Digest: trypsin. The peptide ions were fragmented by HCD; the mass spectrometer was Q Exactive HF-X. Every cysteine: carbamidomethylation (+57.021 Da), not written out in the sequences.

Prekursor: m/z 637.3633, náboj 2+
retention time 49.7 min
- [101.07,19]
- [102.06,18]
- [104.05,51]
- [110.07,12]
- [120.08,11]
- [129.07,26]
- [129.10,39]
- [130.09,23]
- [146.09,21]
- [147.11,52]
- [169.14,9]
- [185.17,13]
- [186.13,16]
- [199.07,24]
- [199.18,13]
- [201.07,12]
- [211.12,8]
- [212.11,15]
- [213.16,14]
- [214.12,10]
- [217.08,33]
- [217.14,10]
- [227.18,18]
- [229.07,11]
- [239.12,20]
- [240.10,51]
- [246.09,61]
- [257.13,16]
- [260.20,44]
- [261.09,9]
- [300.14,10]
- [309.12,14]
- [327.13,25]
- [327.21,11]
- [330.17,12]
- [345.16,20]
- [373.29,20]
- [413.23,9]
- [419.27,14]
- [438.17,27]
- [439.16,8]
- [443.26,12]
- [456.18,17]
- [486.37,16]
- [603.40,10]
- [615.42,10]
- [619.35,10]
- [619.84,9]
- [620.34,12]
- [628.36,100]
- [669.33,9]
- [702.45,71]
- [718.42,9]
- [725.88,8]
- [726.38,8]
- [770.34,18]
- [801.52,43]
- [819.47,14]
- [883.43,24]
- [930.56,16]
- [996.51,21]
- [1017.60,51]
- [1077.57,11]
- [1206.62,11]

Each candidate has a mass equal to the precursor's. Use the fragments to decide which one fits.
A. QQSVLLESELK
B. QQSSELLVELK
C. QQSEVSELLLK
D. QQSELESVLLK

Selected: C, QQSEVSELLLK.

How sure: 99%
Annotated peaks: y1 (147.11) | y2 (260.20) | y3 (373.29) | y4 (486.37) | y5 (615.42) | y6 (702.45) | y7 (801.52) | y8 (930.56) | y9 (1017.60) | b2 (257.13) | y1-H2O (129.10) | y1-NH3 (130.09) | b2-H2O (239.12) | b2-NH3 (240.10) | b3-NH3 (327.13) | b4-NH3 (456.18) | b7-H2O (770.34) | b8-H2O (883.43) | b9-H2O (996.51) | a1 (101.07) | precursor-H2O++ (628.36) | SE-H2O internal (199.07) | LL-CO internal (199.18) | SE internal (217.08) | LL internal (227.18) | SEL internal (330.17) | SELL internal (443.26) | E immonium (102.06)